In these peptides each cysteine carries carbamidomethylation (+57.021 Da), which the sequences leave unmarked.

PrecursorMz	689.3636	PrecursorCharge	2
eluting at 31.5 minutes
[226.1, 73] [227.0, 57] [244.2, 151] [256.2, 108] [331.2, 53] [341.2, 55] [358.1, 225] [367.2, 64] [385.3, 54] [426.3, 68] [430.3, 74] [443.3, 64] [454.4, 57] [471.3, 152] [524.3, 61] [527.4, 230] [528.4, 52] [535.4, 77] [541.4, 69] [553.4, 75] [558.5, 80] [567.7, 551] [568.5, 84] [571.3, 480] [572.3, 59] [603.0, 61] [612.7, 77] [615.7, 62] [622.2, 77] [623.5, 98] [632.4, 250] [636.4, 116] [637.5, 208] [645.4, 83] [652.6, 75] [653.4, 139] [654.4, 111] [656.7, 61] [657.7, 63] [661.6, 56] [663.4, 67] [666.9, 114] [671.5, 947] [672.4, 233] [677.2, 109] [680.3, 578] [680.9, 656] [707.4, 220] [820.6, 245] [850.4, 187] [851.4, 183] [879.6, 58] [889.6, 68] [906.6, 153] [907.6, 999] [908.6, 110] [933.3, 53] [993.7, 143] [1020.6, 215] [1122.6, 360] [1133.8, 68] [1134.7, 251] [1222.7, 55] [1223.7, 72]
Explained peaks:
* 256.2 = y2 +TK[Label:13C(6)15N(2)]
* 385.3 = y3 +E
* 571.3 = y5 +GE
* 707.4 = y6 +K[Label:13C(6)15N(2)]
* 820.6 = y7 +L
* 907.6 = y8 +S
* 1020.6 = y9 +I
* 1134.7 = y10 +N
* 567.7 = y10 2+
* 632.4 = y11 2+ +E
* 244.2 = b2 +NE
* 358.1 = b3 +N
* 471.3 = b4 +I
* 671.5 = b6 +SL
* 993.7 = b9 +K[Label:13C(6)15N(2)]GE
* 1122.6 = b10 +E
* 1223.7 = b11 +T
* 367.2 = y3-H2O
* 553.4 = y5-H2O
* 889.6 = y8-H2O
* 623.5 = y11-H2O 2+
* 226.1 = b2-H2O
* 341.2 = b3-NH3
* 541.4 = b5-NH3
* 653.4 = b6-H2O
* 443.3 = a4
* 680.3 = parent-H2O 2+
* 572.3 = y5 iso1
* 672.4 = b6 iso1
* 908.6 = y8 iso1
Putative peptide: NENISLK[Label:13C(6)15N(2)]GEETK[Label:13C(6)15N(2)]
Chance of being right: 0.99
Modifications: a heavy SILAC label on K7 and a heavy SILAC label on K12
Error: +0.6 ppm
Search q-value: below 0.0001
Protein match: Molybdopterin molybdenumtransferase (moeA, P65407)
Residues: 138-149
Measured neutral mass: 1376.713 Da

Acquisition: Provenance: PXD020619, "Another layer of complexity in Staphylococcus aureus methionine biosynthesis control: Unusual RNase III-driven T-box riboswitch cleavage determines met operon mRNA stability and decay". Organism of origin: Staphylococcus aureus subsp. aureus str. Newman. Proteins were cut into peptides with trypsin. Fragmentation: CID. Fragments were measured at unit resolution, so match them within 0.5 m/z.